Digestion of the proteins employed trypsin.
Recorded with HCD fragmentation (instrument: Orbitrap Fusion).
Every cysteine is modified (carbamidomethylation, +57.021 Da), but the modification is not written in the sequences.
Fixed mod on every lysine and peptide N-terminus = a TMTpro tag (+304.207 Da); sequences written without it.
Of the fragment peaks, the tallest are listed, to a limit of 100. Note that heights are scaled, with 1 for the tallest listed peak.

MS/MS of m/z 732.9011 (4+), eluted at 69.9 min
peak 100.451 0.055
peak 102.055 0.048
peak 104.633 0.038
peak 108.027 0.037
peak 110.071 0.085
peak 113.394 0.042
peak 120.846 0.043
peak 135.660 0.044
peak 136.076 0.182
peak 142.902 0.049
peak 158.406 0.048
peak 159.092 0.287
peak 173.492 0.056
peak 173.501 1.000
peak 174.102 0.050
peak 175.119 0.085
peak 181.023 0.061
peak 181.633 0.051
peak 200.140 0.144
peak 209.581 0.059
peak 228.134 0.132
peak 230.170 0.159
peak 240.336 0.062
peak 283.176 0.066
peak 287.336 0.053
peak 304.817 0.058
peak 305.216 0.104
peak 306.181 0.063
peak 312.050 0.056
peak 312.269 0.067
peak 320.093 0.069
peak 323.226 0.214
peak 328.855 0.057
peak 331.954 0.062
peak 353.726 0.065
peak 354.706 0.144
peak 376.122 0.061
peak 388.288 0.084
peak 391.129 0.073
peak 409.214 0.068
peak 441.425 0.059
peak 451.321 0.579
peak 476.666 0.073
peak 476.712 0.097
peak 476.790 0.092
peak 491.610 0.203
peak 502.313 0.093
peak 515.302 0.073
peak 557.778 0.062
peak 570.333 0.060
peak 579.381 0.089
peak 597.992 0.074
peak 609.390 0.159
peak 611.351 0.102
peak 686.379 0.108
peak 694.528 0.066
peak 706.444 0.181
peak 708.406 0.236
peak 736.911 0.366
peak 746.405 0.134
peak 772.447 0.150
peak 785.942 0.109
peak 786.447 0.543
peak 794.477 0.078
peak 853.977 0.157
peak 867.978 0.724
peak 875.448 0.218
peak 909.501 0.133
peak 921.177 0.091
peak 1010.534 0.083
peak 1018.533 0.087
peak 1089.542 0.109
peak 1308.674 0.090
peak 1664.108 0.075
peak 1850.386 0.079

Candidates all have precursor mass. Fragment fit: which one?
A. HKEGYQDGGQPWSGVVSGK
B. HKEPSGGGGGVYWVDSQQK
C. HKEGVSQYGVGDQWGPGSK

B, HKEPSGGGGGVYWVDSQQK. Matched ions (b and y): 2 for A, 10 for B and 3 for C.

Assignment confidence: 99%
Annotated peaks:
* 102.055 = Imm-E
* 110.071 = Imm-H
* 136.076 = Imm-Y
* 159.092 = Imm-W
* 305.216 = intact tag
* 451.321 = y1
* 491.610 = b10 3+
* 502.313 = b3 2+
* 579.381 = y2
* 708.406 = b9 2+
* 736.911 = b10 2+
* 786.447 = b11 2+
* 794.477 = y4
* 867.978 = b12 2+
* 909.501 = y5